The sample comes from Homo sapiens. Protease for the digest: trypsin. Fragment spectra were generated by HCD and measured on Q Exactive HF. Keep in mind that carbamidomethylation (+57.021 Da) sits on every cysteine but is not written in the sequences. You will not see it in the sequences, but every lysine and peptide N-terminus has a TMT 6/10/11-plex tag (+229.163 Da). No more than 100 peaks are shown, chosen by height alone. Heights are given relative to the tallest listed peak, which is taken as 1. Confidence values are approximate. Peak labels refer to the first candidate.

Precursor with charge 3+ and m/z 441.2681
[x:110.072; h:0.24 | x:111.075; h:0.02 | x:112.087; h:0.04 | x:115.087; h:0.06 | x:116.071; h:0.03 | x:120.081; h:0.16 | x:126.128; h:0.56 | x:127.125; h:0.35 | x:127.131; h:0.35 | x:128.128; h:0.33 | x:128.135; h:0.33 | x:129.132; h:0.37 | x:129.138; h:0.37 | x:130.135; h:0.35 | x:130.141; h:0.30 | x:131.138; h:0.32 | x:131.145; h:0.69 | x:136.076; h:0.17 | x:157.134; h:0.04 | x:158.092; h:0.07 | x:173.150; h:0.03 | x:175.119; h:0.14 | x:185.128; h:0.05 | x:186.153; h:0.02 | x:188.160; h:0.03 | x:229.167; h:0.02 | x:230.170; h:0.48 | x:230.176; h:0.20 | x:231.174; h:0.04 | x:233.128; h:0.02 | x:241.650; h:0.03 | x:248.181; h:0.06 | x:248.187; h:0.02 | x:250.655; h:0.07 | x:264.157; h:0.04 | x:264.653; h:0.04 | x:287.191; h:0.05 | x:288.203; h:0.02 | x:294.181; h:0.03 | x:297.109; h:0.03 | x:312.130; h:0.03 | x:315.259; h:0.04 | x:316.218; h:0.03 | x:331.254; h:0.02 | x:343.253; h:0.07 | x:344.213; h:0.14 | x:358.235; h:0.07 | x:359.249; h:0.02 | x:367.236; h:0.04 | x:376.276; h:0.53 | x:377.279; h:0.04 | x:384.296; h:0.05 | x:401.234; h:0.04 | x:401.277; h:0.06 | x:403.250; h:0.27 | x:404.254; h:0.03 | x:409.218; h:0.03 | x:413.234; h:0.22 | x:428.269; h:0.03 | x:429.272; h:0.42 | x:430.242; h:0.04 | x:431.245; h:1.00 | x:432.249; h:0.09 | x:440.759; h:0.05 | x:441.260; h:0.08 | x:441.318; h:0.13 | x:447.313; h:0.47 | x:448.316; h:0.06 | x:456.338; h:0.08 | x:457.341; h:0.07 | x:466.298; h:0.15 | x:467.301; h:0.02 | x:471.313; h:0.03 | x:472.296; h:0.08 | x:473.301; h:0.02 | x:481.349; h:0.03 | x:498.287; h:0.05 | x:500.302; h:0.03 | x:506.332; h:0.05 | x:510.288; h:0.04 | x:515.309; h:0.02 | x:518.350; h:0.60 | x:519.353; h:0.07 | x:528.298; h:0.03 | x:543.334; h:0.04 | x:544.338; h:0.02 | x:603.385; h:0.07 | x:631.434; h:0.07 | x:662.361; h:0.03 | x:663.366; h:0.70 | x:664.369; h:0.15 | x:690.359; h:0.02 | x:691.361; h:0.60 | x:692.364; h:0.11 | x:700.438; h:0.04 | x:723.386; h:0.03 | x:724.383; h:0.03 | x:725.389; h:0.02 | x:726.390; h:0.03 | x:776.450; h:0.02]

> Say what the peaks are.
tag reporter (126.128) | tag reporter (127.125) | tag reporter (127.131) | tag reporter (128.128) | tag reporter (128.135) | tag reporter (129.132) | tag reporter (129.138) | tag reporter (130.135) | tag reporter (130.141) | tag reporter (131.138) | tag reporter (131.145) | Imm-Y (136.076) | int IA-CO (157.134) | int IA (185.128) | tag ion (230.170) | tag ion iso1 (231.174) | b1 (287.191) | y4++ (316.218) | b2 (344.213) | y1-NH3 (359.249) | y1 (376.276) | y1 iso1 (377.279) | a3 (403.250) | a3 iso1 (404.254) | b3-H2O (413.234) | b3 (431.245) | b3 iso1 (432.249) | y2 (447.313) | y2 iso1 (448.316) | a4 (500.302) | b4-H2O (510.288) | y3 (518.350) | y3 iso1 (519.353) | b4 (528.298) | y4 (631.434) | a5 (663.366) | a5 iso1 (664.369) | b5 (691.361) | b5 iso1 (692.364)

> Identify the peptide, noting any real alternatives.
1) GGSPYIAAK - firm

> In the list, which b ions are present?
b1, b2, b3, b4 and b5.

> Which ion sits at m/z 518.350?
Peak at m/z 518.350, assigned y3: the last 3 residues (AAK), charge 1+.